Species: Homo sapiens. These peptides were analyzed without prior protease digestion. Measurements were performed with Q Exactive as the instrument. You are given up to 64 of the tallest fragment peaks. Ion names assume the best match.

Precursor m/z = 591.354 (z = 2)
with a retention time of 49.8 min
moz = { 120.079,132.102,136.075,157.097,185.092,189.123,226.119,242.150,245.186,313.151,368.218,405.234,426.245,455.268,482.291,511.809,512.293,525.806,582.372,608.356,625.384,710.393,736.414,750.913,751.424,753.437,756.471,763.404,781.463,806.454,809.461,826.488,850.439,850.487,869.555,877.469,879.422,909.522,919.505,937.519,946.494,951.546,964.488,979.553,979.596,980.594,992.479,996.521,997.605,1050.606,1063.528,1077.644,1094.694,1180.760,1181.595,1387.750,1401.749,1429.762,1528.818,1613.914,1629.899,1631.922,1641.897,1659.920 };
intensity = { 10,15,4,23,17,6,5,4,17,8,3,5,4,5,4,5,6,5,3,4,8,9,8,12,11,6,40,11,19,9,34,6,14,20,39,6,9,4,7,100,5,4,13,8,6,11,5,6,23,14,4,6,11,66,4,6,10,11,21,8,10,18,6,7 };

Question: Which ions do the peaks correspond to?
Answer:
132.102	y1
157.097	a2
185.092	b2
226.119	int(PQ)
242.150	int(QL)
245.186	y2
313.151	b3
405.234	b8^2
525.806	b10^2
710.393	b7
756.471	y7
781.463	a8
809.461	b8
869.555	y8
909.522	a9
919.505	b9-H2O
937.519	b9
980.594	y9-NH3
997.605	y9
1050.606	b10
1077.644	y10-NH3

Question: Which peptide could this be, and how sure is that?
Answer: SPQLGRAVQLL
Posterior probability: 0.99